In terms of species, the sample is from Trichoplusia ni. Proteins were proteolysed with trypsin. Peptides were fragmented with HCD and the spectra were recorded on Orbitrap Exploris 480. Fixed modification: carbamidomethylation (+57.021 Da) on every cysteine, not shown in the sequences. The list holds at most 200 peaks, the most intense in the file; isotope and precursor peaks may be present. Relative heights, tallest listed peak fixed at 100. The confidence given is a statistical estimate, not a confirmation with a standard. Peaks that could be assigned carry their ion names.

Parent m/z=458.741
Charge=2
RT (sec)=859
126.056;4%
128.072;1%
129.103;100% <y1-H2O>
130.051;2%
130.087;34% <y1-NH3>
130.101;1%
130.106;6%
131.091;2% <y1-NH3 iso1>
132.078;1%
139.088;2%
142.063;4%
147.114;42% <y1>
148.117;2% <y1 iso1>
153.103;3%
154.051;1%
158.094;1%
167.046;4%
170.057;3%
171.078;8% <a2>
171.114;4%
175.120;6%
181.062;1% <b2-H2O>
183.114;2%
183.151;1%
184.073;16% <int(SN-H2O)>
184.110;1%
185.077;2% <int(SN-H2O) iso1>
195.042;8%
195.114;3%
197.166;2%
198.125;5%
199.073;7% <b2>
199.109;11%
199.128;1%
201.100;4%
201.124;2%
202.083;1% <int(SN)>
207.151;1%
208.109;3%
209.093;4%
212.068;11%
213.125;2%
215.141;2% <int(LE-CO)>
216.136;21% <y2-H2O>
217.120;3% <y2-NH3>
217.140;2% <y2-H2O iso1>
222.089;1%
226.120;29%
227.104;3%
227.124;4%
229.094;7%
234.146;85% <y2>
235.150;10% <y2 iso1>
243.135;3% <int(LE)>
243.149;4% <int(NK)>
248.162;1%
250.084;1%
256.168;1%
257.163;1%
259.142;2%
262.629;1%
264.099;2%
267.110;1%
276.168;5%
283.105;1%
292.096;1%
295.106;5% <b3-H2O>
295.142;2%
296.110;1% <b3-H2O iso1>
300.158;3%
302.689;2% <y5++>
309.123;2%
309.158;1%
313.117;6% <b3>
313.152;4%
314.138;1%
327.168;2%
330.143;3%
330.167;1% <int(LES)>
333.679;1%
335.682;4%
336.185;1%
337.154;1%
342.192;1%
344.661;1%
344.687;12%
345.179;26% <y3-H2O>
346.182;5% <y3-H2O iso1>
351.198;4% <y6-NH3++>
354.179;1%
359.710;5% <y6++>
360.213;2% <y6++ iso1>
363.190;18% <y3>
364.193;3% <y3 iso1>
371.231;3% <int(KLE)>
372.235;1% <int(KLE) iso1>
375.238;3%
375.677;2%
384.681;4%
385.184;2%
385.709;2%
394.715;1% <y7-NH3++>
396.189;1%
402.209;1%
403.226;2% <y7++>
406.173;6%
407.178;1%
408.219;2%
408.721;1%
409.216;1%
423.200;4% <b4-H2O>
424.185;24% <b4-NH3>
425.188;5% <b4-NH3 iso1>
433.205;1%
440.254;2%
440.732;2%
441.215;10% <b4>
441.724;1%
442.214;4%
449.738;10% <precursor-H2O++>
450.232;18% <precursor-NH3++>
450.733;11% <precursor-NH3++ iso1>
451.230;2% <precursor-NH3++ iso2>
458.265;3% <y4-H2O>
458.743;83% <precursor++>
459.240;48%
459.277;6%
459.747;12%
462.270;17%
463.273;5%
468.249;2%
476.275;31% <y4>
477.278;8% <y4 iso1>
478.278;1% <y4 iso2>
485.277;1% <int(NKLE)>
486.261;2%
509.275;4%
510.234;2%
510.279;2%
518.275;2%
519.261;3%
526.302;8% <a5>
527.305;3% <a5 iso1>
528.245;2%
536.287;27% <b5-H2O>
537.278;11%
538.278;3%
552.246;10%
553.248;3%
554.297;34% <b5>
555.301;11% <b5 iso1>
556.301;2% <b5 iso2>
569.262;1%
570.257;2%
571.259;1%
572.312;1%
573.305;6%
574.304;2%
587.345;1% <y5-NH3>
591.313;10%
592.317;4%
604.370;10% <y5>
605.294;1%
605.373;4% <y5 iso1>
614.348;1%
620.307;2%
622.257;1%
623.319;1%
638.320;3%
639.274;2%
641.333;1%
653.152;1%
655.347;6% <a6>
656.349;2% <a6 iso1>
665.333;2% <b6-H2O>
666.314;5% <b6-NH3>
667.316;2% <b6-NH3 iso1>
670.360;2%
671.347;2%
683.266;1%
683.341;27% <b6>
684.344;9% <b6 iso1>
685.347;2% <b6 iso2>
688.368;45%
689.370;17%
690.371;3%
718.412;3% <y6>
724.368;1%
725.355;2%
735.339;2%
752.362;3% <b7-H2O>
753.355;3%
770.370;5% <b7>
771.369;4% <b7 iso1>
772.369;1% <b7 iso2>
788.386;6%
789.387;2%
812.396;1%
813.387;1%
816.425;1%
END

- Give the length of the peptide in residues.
  Peptide length = 8 residues.

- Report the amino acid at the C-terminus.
  Lysine (K).

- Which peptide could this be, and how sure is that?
  - (-17.03)-QSNKLESK (prob. 99%)

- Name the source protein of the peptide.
  Kinesin-like protein KIF20B isoform X1 (LOC113499871, A0A7E5W7P1), residues 881 to 888.

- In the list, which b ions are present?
  b2, b3, b4, b5, b6 and b7.